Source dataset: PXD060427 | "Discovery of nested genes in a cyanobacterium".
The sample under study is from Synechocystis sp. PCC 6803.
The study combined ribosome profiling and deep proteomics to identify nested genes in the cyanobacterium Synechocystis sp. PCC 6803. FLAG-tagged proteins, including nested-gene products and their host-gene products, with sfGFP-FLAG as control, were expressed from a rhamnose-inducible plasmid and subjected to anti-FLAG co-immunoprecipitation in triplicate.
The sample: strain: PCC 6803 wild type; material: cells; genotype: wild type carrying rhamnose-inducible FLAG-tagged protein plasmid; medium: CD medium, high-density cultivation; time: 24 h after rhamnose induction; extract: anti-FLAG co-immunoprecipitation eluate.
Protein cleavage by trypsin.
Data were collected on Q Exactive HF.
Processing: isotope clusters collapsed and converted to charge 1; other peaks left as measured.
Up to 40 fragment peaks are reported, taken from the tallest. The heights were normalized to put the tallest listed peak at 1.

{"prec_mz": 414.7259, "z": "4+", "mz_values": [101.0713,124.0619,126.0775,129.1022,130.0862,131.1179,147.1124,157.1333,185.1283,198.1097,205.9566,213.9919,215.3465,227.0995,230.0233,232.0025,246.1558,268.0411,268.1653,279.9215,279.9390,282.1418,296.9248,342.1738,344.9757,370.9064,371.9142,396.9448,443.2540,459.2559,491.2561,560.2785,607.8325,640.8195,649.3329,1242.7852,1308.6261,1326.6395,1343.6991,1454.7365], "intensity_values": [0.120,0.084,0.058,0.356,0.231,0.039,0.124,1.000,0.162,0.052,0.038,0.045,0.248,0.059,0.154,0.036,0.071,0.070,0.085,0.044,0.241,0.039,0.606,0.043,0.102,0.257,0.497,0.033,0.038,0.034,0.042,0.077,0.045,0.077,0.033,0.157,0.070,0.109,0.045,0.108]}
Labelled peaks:
m/z 101.0713: imm Q
m/z 129.1022: y_1-18
m/z 130.0862: y_1-17
m/z 147.1124: y_1
m/z 157.1333: a_2
m/z 185.1283: b_2
m/z 443.2540: y_8^2
m/z 459.2559: y_5
m/z 491.2561: y_13^3
m/z 607.8325: y_11^2
m/z 1343.6991: y_12
m/z 1454.7365: y_13-17
Candidates:
#1 ALQETIDRNRPSGAK 90%
Elemental formula: C68H118N24O24 | Share of listed intensity explained: 40% | Bond coverage: 6 of 14 | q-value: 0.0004 | Protein: Large ribosomal subunit protein uL1 (rplA, P36236) | Position in protein: 192-206 | Organism: Synechocystis sp. | Residues the ladder does not order: A1-L2, T5-D7, R8-R10, P11-A14